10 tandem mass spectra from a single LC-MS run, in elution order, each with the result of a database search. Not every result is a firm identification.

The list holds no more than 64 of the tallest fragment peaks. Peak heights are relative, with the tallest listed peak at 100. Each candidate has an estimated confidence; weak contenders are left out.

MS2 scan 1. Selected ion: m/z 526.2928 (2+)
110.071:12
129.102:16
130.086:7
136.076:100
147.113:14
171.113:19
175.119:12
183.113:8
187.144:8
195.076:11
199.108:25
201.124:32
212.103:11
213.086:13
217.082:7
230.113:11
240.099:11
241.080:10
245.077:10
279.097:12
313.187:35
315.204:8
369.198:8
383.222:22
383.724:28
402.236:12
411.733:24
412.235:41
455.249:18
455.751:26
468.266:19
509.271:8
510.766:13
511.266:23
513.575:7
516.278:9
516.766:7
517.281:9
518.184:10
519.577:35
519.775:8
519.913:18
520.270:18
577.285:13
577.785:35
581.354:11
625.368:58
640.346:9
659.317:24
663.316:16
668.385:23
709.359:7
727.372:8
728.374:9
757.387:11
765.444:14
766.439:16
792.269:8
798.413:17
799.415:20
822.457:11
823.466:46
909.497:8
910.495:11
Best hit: EVPTPAAAPAK, 60%
Observed mass: 1050.571 Da
Ion assignments: y(7) 625.37, y(9) 823.47, y(9)(2+) 412.24, y(7)(2+) 313.19, a(2) 201.12, y(1)-18 129.10, y(1) 147.11, precursor-18(2+) 517.28, y(3) 315.20, PTPAAA internal 509.27, y(1)-17 130.09

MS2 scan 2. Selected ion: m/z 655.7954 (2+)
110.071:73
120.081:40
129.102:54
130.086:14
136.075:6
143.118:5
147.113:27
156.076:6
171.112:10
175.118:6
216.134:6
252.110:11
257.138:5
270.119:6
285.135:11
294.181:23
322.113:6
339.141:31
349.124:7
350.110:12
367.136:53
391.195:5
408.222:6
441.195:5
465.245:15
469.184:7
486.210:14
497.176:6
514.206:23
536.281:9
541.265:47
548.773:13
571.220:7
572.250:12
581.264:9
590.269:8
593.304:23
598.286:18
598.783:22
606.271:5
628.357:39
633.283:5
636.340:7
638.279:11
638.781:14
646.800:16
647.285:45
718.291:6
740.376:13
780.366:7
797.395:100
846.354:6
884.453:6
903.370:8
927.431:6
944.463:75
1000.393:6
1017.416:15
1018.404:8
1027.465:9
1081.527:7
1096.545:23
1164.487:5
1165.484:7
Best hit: N(deam)NHFGFGAGNFK, 60%; else NN(deam)HFGFGAGNFK, 30%
Observed mass: 1309.576 Da
Ion assignments (top candidate): y(8) 797.40, y(9) 944.46, imm H 110.07, y(1)-18 129.10, b(3) 367.14, y(10)(2+) 541.27, precursor-17(2+) 647.29, imm F 120.08, a(3) 339.14, y(1) 147.11, y(2) 294.18, y(6) 593.30, b(4) 514.21, y(11)(2+) isotope 598.78, y(11)(2+) 598.29, precursor-18(2+) 646.80, b(10) 1017.42, y(4) 465.25, y(1)-17 130.09, a(4) 486.21, y(7) 740.38, b(3)-17 350.11, NH internal 252.11, HF internal 285.14, y(5) 536.28, b(9) 903.37, y(10) 1081.53, y(8)-17 780.37, b(11) isotope 1165.48, b(3)-18 349.12, y(3) 408.22, y(9)-17 927.43, b(6) 718.29, b(8) 846.35, b(10)-17 1000.39, b(4)-17 497.18, HF-28 internal 257.14, b(11) 1164.49, y(3)-17 391.20

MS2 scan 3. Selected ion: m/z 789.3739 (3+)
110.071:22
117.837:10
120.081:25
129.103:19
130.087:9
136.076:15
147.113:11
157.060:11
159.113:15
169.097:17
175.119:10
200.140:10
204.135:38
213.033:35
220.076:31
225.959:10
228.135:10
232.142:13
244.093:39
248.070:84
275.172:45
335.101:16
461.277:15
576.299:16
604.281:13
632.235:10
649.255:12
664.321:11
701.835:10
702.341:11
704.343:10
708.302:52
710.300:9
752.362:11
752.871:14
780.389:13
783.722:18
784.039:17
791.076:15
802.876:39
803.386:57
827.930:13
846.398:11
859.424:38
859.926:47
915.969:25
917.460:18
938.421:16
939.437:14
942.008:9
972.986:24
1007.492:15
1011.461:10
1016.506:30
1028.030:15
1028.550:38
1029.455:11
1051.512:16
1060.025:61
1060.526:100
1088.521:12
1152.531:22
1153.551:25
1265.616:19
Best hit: SC(cam)SSNLLTTHLDVM(ox)SQD(cam)SVAK, 20%; else SC(cam)SSNLLTTHLDVM(ox)SQDSVAK(cam), 15%
Observed mass: 2365.100 Da
Ion assignments (top candidate): y(19)(2+) isotope 1060.53, b(2) 248.07, y(19)(2+) 1060.03, y(15)(2+) isotope 859.93, y(14)(2+) 802.88, y(15)(2+) 859.42, a(2) 220.08, y(18)(2+) 1016.51, y(16)(2+) 915.97, y(17)(2+) 972.99, y(10) 1152.53, imm H 110.07, y(1)-18 129.10, y(11) 1265.62, y(5) 576.30, y(8) 938.42, y(19)-17(2+) 1051.51, b(3) 335.10, y(18)-18(2+) 1007.49, y(3)(2+) 159.11, b(6) 649.26, y(10)-64 1088.52, y(13)(2+) 752.36, y(1) 147.11, y(12)(2+) isotope 702.34, y(12)(2+) 701.84, y(2)-18 200.14, b(6)-17 632.24, y(1)-17 130.09

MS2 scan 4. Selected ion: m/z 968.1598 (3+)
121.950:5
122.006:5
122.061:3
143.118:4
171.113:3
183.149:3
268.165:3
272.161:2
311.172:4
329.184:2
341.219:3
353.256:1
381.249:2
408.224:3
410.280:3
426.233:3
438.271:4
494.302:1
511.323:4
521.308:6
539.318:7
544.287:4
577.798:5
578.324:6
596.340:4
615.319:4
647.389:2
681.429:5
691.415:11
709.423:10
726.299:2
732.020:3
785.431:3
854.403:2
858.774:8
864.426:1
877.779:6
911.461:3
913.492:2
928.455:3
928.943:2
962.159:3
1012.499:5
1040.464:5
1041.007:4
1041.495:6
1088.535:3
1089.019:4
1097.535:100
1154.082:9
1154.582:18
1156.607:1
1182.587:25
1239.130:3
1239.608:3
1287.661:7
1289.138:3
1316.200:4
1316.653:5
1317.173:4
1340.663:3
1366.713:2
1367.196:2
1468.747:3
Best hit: GLTGPIGLP(ox)GPAGASGDKGEP(ox)GAQGIAGPSGAR, 75%
Observed mass: 2901.458 Da
Ion assignments: y(25)(2+) 1097.54, y(27)(2+) 1182.59, y(13) 1154.58, b(8)-18 691.42, b(8) 709.42, y(26)(2+) 1154.08, b(6) 539.32, y(29)(2+) 1287.66, b(7)-18 578.32, b(6)-18 521.31, y(30)(3+) 877.78, y(23)(2+) 1012.50, a(8) 681.43, y(13)(2+) 577.80, y(24)(2+) 1041.01, a(6) 511.32, y(25)-17(2+) 1089.02, b(7) 596.34, b(4)-18 311.17, y(6) 544.29, a(2) 143.12, y(7) 615.32, y(31)(3+) 911.46, precursor-18(3+) 962.16, b(5)-18 408.22, y(25)-18(2+) 1088.54, y(21)(2+) 928.46, b(2) 171.11, y(9) 785.43, GPI internal 268.17, y(15) 1340.66, y(16) 1468.75, b(5) 426.23, y(28)(2+) 1239.13, PIGL internal 381.25, b(3) 272.16, y(10) 913.49, y(31)(2+) 1366.71, b(4) 329.18, PIGLP(ox) internal 494.30, y(19)(2+) 864.43

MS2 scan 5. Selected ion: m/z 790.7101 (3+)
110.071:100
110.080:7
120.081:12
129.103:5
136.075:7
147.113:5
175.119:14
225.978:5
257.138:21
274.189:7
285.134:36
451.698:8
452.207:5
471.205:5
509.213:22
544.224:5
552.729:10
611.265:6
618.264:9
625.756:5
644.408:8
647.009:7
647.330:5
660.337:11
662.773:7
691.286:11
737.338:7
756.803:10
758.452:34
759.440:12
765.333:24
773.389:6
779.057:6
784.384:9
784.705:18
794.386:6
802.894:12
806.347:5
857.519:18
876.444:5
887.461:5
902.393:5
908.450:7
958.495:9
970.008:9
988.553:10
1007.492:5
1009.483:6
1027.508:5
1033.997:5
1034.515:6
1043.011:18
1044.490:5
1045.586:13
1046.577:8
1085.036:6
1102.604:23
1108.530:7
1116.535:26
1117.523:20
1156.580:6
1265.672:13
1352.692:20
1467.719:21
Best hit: HFADFFHN(deam)SYGGMVNSALVVR as its M+1 isotope, 90%
Bonds covered: 17 of 20; Observed mass: 2369.108 Da (M+1 peak); Residues the ladder does not order: S16-V19
Ion assignments: imm H 110.07, b(2) 285.13, y(7) 758.45, y(20)(2+) 1116.54, b(6) 765.33, y(11) 1102.60, b(8)(2+) 509.21, a(2) 257.14, y(14) 1467.72, y(13) 1352.69, y(8) 857.52, precursor-17(3+) 784.71, y(19)(2+) 1043.01, y(1) 175.12, y(10) 1045.59, y(12) 1265.67, imm F 120.08, y(15)(2+) 802.89, b(12)(2+) 691.29, b(13)(2+) 756.80, b(9)(2+) 552.73, y(9) 988.55, b(5) 618.26, precursor-18(3+) 784.38, y(6) 644.41, b(7)(2+) 451.70, b(11)(2+) 662.77, y(2) 274.19, a(6) 737.34, imm Y 136.08, y(15)-17(2+) 794.39, b(7) 902.39, b(4) 471.21, y(16)(2+) 876.44, b(9)-17(2+) 544.22, y(18)(2+) 1007.49, b(10)-17(2+) 625.76, b(14)(2+) 806.35, y(19)-18(2+) 1034.00

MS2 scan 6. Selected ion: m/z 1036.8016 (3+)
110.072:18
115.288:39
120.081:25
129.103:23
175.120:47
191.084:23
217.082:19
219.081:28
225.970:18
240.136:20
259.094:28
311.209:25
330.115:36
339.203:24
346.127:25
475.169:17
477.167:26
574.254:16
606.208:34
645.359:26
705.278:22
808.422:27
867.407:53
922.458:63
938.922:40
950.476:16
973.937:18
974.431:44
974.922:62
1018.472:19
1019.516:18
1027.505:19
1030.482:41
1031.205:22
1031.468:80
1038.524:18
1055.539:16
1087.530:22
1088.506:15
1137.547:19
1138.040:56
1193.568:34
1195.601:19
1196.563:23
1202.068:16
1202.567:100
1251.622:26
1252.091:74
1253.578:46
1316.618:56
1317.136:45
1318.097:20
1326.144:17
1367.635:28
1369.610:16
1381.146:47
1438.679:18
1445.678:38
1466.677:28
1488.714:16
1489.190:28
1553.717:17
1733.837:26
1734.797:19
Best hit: none found
Observed mass: 3107.383 Da

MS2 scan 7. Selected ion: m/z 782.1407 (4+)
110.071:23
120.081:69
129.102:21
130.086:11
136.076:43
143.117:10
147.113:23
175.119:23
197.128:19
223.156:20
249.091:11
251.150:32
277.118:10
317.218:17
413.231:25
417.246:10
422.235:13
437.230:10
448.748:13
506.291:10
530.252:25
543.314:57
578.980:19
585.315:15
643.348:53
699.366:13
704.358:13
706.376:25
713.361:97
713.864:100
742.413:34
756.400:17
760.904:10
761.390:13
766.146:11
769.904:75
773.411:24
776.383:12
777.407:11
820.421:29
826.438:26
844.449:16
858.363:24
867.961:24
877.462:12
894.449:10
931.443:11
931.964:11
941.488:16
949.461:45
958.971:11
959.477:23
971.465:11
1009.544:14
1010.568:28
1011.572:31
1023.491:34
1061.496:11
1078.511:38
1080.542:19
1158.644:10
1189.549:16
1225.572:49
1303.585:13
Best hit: HIWKPAIETYGEILTM(ox)FEENYPEGLK as its M+1 isotope, 99%
Bonds covered: 13 of 25; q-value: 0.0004; Observed mass: 3124.534 Da (M+1 peak); Residues the ladder does not order: H1-I2, K4-E12, T15-M16, P22-E23, G24-L25
Ion assignments: b(12)(2+) isotope 713.86, b(12)(2+) 713.36, b(13)(2+) 769.90, imm F 120.08, y(5) 543.31, y(10) 1225.57, y(8) 949.46, imm Y 136.08, y(9) 1078.51, b(2) 251.15, y(7) 820.42, b(14)(2+) 826.44, y(6) 706.38, b(15)-18(2+) 867.96, y(1) 147.11, imm H 110.07, y(1)-18 129.10, a(2) 223.16, y(3) 317.22, b(16)-18(2+) 941.49, b(13)-17(2+) 761.39, b(12)-18(2+) 704.36, TM(ox) internal 249.09, y(8)-18 931.44, y(1)-17 130.09, b(3) 437.23, b(13)-18(2+) 760.90, FE internal 277.12

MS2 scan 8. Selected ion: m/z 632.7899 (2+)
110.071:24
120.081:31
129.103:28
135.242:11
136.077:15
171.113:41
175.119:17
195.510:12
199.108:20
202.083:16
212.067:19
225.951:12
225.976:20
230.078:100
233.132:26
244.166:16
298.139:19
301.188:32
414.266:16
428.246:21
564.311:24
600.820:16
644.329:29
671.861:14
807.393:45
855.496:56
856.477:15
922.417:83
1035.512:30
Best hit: DNLDYDDIGPK, 99%
Bonds covered: 7 of 10; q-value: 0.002; Observed mass: 1263.565 Da; Residues the ladder does not order: D1-N2, P10-K11
Ion assignments: b(2) 230.08, y(8) 922.42, y(7) 807.39, IG internal 171.11, y(3) 301.19, y(9) 1035.51, y(6) 644.33, y(1)-18 129.10, b(2)-18 212.07, y(4) 414.27, y(2) 244.17, a(2) 202.08, imm Y 136.08

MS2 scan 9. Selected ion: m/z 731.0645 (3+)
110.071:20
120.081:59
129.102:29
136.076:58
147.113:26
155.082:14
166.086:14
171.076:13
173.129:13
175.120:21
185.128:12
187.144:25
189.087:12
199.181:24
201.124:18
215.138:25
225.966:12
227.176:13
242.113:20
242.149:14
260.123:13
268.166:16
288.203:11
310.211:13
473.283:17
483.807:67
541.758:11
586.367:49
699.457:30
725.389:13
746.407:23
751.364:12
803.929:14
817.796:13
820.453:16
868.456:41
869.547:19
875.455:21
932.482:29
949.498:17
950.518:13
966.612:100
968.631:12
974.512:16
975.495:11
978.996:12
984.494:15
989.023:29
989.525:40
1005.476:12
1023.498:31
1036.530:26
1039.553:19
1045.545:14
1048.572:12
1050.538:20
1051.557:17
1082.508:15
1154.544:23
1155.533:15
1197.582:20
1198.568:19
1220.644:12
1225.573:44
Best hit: LTLQEDLTSMAPGLIIQAVR with a sodium ion in place of a proton (+21.982 Da); the site is not settled, 90%
Observed mass: 2190.172 Da
Ion assignments: y(9) 966.61, y(9)(2+) 483.81, y(5) 586.37, b(11) 1225.57, y(16)(2+) 868.46, y(18)(2+) isotope 989.53, b(9) 1023.50, y(6) 699.46, y(18)(2+) 989.02, y(17)(2+) 932.48, a(2) 187.14, b(2) 215.14, LI-28 internal 199.18, b(10) 1154.54, y(1) 175.12, a(11) 1197.58, y(8) 869.55, y(19)(2+) 1039.55, y(4) 473.28, PGL internal 268.17, LQ internal 242.15, y(15)(2+) 803.93, PG internal 155.08, LI internal 227.18, precursor-17(3+) 725.39, TS-18 internal 171.08, b(3)-18 310.21, TS internal 189.09, b(9)-18 1005.48

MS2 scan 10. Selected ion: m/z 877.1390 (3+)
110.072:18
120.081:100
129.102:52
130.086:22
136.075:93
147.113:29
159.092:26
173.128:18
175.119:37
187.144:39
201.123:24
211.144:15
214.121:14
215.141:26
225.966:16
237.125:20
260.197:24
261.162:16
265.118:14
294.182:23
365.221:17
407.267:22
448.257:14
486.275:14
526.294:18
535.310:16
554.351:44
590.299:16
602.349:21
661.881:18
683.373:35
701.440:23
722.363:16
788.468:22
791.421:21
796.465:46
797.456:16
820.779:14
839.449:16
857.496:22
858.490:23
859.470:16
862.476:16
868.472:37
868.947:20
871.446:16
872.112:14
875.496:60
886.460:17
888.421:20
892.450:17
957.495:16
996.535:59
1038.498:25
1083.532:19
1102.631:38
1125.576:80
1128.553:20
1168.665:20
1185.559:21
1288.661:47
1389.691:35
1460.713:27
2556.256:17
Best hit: KVAAALFSSPPVATYEEALEFFLK as its M+1 isotope, 99%
Bonds covered: 14 of 23; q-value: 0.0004; Observed mass: 2628.395 Da (M+1 peak); Residues the ladder does not order: K1-F7, E17-A18, E20-F21
Ion assignments: imm F 120.08, imm Y 136.08, y(9) 1125.58, b(9) 875.50, y(8) 996.54, y(1)-18 129.10, y(10) 1288.66, y(6) 796.47, y(5) 683.37, y(11) 1389.69, y(1) 147.11, y(12) 1460.71, y(2) 260.20, PPV internal 294.18, b(7) 701.44, b(9)-18 857.50, b(8) 788.47, y(1)-17 130.09, y(3) 407.27, b(12) 1168.67, y(15)-17(2+) 868.95, TY-28 internal 237.13, b(11)-18(2+) 526.29, b(14)-18(2+) 661.88, PPVA internal 365.22, LF internal 261.16, b(11)(2+) 535.31, y(12)-17(2+) 722.36, b(2)-17 211.14, AAA internal 214.12, TY internal 265.12

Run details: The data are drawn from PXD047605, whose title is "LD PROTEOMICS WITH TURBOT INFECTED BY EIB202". The origin of the sample is Scophthalmus maximus. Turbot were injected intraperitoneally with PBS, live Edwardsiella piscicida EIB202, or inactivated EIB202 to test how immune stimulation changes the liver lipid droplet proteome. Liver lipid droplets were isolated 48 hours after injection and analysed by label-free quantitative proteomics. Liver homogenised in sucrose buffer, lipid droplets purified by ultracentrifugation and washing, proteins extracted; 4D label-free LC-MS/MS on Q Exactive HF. The sample: material: liver lipid droplets; time: 48 hours post-injection; treatment: PBS injection (control). Digestion protease: trypsin. The spectra come from Q Exactive HF, and fragmentation was by HCD.